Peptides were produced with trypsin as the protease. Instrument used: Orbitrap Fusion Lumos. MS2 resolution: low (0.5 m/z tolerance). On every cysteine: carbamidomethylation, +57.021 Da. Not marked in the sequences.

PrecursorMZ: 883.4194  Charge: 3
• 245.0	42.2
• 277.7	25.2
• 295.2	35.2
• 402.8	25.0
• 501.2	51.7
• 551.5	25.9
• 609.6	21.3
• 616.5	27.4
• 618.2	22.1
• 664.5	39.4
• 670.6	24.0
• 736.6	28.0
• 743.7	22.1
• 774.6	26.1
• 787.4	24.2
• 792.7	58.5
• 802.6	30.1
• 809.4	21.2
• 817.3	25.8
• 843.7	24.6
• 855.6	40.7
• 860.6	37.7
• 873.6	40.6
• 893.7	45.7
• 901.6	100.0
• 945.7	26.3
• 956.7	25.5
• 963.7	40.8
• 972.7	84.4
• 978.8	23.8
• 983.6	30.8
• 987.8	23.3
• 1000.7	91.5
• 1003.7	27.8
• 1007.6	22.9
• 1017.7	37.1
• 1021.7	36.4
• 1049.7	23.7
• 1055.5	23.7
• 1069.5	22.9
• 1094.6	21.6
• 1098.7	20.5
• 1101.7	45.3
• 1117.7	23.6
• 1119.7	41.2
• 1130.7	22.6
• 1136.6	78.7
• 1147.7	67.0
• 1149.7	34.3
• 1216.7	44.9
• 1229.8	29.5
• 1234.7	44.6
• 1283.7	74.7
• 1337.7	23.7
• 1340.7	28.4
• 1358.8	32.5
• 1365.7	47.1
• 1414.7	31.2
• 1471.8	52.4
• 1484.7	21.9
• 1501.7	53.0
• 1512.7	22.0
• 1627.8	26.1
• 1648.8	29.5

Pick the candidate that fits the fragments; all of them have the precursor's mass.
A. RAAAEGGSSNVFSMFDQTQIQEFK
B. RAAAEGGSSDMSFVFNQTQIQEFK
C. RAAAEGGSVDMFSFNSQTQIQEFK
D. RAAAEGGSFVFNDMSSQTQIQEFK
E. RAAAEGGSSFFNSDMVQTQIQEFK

RAAAEGGSSNVFSMFDQTQIQEFK, labeled A.

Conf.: almost certain, 99%
Assignments:
501.2 b11 2+
551.5 y4
618.2 b13 2+
664.5 y5
787.4 b9
792.7 y6
893.7 y7
901.6 b10
1000.7 b11
1003.7 y8-H2O
1021.7 y8
1049.7 b20 2+
1130.7 b12-NH3
1136.6 y9
1147.7 b12
1234.7 b13
1283.7 y10
1365.7 b14
1414.7 y11
1501.7 y12
1512.7 b15
1627.8 b16
1648.8 y13